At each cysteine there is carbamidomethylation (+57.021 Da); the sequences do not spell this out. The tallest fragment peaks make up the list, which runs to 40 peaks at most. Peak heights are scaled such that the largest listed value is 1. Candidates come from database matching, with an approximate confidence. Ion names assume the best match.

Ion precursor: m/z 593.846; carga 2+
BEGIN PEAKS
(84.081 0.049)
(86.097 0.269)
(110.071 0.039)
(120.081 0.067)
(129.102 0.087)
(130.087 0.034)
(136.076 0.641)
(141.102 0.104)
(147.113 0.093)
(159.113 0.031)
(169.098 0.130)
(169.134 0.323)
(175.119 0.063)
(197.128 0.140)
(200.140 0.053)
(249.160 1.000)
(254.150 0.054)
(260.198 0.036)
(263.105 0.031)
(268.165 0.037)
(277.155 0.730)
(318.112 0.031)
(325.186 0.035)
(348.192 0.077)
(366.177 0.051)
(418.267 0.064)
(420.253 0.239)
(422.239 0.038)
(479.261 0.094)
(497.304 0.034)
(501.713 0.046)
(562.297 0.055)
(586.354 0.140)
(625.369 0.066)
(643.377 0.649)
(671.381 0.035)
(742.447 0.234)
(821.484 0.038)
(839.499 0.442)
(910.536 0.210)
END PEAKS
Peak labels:
147.113 y1 +K
260.198 y2 +L
418.267 y4 +GT
586.354 y6 +PA
643.377 y7 +G
742.447 y8 +V
839.499 y9 +P
420.253 y9++
910.536 y10 +A
277.155 b2 +YL
348.192 b3 +A
129.102 y1-H2O
130.087 y1-NH3
625.369 y7-H2O
821.484 y9-H2O
249.160 a2
141.102 internal AP-CO
169.098 internal AP
169.134 internal PV-CO
197.128 internal PV
254.150 internal PVG
268.165 internal APV
325.186 internal APVG
422.239 internal PVGPA
479.261 internal PVGPAG
84.081 immonium K-NH3
86.097 immonium L/I
136.076 immonium Y
First choice: YLAPVGPAGTLK (99%)
PTMs: none; Formula: C56H91N13O15; Calculated mass: 1185.6758 Da; Explained intensity: 92%; Bonds covered: 8 of 11; Species: Mus musculus

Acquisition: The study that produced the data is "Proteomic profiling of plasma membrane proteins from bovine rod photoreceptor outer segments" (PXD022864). Organisms in this study: Bos taurus and Mus musculus. The sample: material: retina serial section; section number: 3. Digestion enzyme: trypsin. Peptides were fragmented with HCD and the spectra were recorded on Q Exactive HF.